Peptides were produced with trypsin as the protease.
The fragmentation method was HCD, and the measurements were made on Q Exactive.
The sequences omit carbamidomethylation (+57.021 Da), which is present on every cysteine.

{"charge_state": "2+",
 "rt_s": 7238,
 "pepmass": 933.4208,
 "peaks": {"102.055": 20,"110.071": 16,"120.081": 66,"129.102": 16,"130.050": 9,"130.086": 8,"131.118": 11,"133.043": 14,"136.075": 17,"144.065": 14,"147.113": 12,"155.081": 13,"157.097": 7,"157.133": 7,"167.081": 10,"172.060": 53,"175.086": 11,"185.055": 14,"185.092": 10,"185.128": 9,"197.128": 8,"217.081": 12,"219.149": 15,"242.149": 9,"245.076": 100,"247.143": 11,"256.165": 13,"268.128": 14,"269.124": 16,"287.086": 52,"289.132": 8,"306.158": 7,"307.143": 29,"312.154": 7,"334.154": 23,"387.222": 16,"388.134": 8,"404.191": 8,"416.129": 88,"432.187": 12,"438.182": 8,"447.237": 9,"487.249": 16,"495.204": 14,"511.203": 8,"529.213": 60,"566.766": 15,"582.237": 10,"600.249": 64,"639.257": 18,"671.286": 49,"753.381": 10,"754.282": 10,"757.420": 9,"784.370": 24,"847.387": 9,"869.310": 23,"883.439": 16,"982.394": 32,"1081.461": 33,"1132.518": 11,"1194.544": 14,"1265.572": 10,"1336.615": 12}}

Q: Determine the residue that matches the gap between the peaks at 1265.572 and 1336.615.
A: The gap is 71.043, which matches alanine (A), residue mass 71.037.

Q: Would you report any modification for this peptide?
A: Yes, as follows: deamidation on N12.

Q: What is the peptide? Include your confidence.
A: {"GDEEVAALVIDN[+0.9840]GSGMCK": "99%"}

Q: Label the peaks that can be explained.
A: 102.055 E immonium; 129.102 y1-H2O; 130.086 y1-NH3; 133.043 C(cam) immonium; 147.113 y1; 289.132 y2-H2O; 307.143 y2; 438.182 y3; 495.204 y4; 582.237 y5; 639.257 y6; 754.282 y7; 847.387 y16²⁺; 869.310 y8; 982.394 y9; 1081.461 y10; 1194.544 y11; 1265.572 y12; 1336.615 y13

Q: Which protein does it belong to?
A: Actin (P90689), residues 2 to 19.

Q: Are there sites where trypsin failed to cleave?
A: It has none.